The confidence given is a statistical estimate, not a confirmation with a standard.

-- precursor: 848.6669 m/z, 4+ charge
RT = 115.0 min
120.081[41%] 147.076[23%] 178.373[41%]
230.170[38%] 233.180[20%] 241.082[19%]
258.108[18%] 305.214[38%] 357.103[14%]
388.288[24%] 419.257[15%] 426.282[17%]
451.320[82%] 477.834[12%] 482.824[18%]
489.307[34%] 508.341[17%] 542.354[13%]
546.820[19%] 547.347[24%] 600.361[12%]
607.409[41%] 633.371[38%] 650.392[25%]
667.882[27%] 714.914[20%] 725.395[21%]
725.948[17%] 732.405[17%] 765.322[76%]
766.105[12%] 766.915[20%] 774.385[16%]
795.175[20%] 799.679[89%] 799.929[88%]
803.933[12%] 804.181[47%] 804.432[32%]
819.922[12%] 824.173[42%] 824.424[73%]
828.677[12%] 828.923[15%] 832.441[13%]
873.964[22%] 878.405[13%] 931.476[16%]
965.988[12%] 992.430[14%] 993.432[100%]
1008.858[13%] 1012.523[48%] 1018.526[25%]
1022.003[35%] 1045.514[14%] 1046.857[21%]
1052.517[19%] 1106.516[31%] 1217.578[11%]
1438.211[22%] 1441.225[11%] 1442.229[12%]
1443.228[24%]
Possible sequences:
1. (tmtpro)-NK(tmtpro)LEGDS(ph)DVDS(ph)ELEDRVDGVK(tmtpro), high, 99%
Modifications: a TMTpro tag on the N-terminus, a TMTpro tag on K2, phosphorylation on S7, phosphorylation on S11 and a TMTpro tag on K21
Theoretical neutral mass: 3390.6415 Da
Precursor mass error: -0.9 ppm
Bonds covered: 12 of 20
Source protein: Unconventional myosin-XVIIIa (Myo18a, Q9JMH9)
Organism: Mus musculus
Observed mass: 3390.638 Da
Stretches of unproven order: G5-D6, S7-D8, V9-S11, L13-E14, R16-D18, G19-V20
Ion assignments:
120.081[41%] [unassigned] 147.076[23%] [unassigned] 178.373[41%] [unassigned]
230.170[38%] [unassigned] 233.180[20%] [unassigned] 241.082[19%] [unassigned]
258.108[18%] [unassigned] 305.214[38%] [intact tag] 357.103[14%] [unassigned]
388.288[24%] [unassigned] 419.257[15%] [b1] 426.282[17%] [b2++]
451.320[82%] [y1] 477.834[12%] [unassigned] 482.824[18%] [b3++]
489.307[34%] [y6++] 508.341[17%] [unassigned] 542.354[13%] [unassigned]
546.820[19%] [y7++] 547.347[24%] [b4++] 600.361[12%] [unassigned]
607.409[41%] [y3] 633.371[38%] [b6++] 650.392[25%] [unassigned]
667.882[27%] [y9++] 714.914[20%] [unassigned] 725.395[21%] [b8-H3PO4++]
725.948[17%] [unassigned] 732.405[17%] [y10++] 765.322[76%] [unassigned]
766.105[12%] [unassigned] 766.915[20%] [y11-H3PO4++] 774.385[16%] [b8++]
795.175[20%] [unassigned] 799.679[89%] [unassigned] 799.929[88%] [unassigned]
803.933[12%] [unassigned] 804.181[47%] [unassigned] 804.432[32%] [unassigned]
819.922[12%] [unassigned] 824.173[42%] [precursor-H3PO4++++] 824.424[73%] [y12-H3PO4++]
828.677[12%] [unassigned] 828.923[15%] [unassigned] 832.441[13%] [b10-H3PO4++]
873.964[22%] [y13-H3PO4++] 878.405[13%] [unassigned] 931.476[16%] [y14-H3PO4++]
965.988[12%] [unassigned] 992.430[14%] [unassigned] 993.432[100%] [unassigned]
1008.858[13%] [unassigned] 1012.523[48%] [unassigned] 1018.526[25%] [unassigned]
1022.003[35%] [unassigned] 1045.514[14%] [unassigned] 1046.857[21%] [unassigned]
1052.517[19%] [unassigned] 1106.516[31%] [unassigned] 1217.578[11%] [unassigned]
1438.211[22%] [y20-H3PO4++] 1441.225[11%] [unassigned] 1442.229[12%] [unassigned]
1443.228[24%] [unassigned]

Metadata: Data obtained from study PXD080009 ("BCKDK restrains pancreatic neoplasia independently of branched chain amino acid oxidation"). The sample analysed here came from Mus musculus. Sample details: material: pancreas tissue; extract: phosphopeptide enrichment (Fe-NTA). enzyme=trypsin. Acquisition details: instrument Orbitrap Fusion Lumos, fragmentation HCD.